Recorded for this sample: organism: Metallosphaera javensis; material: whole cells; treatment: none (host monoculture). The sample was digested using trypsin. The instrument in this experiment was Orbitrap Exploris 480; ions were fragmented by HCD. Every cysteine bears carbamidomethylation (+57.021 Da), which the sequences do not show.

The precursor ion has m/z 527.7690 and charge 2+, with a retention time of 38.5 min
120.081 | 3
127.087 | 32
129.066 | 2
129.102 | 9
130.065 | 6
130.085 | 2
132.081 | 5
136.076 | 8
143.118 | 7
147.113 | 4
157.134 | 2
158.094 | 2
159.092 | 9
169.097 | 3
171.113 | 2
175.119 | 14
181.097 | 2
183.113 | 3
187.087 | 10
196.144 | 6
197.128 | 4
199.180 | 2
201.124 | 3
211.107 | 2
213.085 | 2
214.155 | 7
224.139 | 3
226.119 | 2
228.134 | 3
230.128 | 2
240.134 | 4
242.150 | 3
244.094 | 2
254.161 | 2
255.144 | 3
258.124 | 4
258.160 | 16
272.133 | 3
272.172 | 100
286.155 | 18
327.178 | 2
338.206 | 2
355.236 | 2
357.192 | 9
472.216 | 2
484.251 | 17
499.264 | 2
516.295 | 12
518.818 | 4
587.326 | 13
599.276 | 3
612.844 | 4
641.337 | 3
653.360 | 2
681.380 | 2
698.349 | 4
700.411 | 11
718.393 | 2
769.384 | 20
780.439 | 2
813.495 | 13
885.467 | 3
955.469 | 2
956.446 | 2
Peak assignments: y1 = 175.119, y2 = 272.172, y4 = 484.251, y5 = 599.276, y6 = 698.349, y7 = 769.384, y8 = 955.469, b2 = 286.155, b3 = 357.192, y1-NH3 = 158.094, y2-H2O = 254.161, y2-NH3 = 255.144, a2 = 258.160, AV-CO internal = 143.118, AV internal = 171.113, DP internal = 213.085, WA-CO internal = 230.128, WA internal = 258.124, WAVD internal = 472.216, imm. W = 159.092
ID: VWAVDPDPR (confidence 0.99)
Mass error: -0.8 ppm; Matched intensity: 53%; Precursor neutral mass: 1053.523 Da
Further peaks fit a co-eluting peptide: QLLLAQVNR [z=2] - b2 = 242.150, b3 = 355.236, y5 = 587.326, y6 = 700.411, y7 = 813.495